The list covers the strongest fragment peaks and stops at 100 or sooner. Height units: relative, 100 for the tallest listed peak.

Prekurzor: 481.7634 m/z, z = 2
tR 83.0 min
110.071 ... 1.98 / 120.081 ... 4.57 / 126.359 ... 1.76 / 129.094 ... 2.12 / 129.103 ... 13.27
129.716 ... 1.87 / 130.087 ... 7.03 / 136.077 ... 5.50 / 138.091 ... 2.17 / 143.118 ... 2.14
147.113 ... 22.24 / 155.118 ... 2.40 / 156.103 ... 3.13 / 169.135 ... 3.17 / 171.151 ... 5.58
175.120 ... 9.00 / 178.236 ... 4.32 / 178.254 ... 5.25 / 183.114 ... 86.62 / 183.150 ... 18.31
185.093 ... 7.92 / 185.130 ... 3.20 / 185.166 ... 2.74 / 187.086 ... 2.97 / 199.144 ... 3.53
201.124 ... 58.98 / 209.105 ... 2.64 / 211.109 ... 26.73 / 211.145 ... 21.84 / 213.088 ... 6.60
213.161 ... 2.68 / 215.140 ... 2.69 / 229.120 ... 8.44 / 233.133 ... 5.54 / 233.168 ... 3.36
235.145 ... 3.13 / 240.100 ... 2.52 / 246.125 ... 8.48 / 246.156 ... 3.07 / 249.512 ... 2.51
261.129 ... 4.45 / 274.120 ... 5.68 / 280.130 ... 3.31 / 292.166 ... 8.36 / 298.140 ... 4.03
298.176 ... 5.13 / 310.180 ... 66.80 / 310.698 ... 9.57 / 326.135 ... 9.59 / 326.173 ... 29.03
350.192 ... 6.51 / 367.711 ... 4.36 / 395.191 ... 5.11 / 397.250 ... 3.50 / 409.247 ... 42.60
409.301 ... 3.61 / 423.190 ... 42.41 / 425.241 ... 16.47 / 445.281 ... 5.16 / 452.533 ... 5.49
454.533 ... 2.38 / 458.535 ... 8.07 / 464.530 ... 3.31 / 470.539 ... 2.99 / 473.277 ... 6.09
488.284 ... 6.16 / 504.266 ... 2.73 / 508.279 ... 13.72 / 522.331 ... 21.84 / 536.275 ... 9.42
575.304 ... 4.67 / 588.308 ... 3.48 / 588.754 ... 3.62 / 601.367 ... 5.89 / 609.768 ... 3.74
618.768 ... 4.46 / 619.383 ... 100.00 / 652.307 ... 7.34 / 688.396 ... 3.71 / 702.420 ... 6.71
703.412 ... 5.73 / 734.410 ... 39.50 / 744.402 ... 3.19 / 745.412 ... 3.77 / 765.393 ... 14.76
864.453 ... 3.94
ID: EVDPLVYK
Certainty: confident, 99%
Elemental formula: C45H71N9O14
Monoisotopic mass: 961.5120 Da
Matched intensity: 63%
Bonds covered: 6 of 7
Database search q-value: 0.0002
Neutral mass: 961.512 Da
Peak annotations: 129.103 -> y1-H2O, 130.087 -> y1-NH3, 136.077 -> Y immonium, 147.113 -> y1, 183.150 -> int. PL-CO, 185.093 -> int. DP-CO, 185.166 -> int. LV-CO, 201.124 -> a2, 211.109 -> b2-H2O, 211.145 -> int. PL, 213.088 -> int. DP, 213.161 -> int. LV, 229.120 -> b2, 292.166 -> y2-H2O, 310.180 -> y2, 326.135 -> b3-H2O, 326.173 -> int. DPL, 367.711 -> y6++, 409.247 -> y3, 423.190 -> b4-H2O, 425.241 -> int. VDPL, 473.277 -> int. PLVY, 522.331 -> y4, 536.275 -> b5-H2O, 619.383 -> y5, 734.410 -> y6

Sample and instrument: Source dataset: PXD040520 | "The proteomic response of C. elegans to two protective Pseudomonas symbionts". Sample organism: Caenorhabditis elegans. The sample: material: whole body; genotype: wild type; treatment: Pseudomonas lurida MYb11; time: 12 h post L4 (young adult); medium: peptone-free medium plates. The protease here was trypsin. The measurements used Orbitrap Fusion Lumos as the mass spectrometer and HCD for fragmentation.